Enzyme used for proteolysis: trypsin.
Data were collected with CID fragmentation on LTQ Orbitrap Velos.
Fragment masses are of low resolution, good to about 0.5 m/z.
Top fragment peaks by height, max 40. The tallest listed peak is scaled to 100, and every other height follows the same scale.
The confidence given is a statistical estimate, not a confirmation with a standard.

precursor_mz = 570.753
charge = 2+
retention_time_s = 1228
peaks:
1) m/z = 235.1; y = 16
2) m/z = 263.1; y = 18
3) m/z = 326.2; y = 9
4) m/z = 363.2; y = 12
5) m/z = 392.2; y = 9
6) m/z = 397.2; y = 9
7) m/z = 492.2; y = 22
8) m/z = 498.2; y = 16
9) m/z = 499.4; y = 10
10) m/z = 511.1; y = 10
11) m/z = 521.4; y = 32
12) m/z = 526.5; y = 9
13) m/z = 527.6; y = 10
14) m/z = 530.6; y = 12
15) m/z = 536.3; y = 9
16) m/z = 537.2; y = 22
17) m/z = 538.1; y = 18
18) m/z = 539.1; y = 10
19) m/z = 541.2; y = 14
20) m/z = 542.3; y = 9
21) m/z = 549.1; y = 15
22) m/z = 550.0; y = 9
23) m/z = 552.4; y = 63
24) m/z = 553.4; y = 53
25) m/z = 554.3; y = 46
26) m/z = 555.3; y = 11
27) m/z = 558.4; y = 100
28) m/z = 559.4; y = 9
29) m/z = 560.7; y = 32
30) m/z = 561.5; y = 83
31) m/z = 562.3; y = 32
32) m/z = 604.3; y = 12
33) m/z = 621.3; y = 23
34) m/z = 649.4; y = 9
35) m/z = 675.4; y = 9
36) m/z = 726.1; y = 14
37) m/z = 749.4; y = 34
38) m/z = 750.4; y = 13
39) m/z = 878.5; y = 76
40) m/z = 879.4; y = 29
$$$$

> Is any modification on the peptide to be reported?
None.

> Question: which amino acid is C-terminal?
R, that is, arginine.

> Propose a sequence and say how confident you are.
VYEQEEMGR
Confidence: very strong

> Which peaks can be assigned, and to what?
b2 (263.1) | y3 (363.2) | b3 (392.2) | y4 (492.2) | y8++ (521.4) | precursor-H2O++ (561.5) | y5 (621.3) | b5 (649.4) | y6 (749.4) | y6 iso1 (750.4) | y7 (878.5) | y7 iso1 (879.4)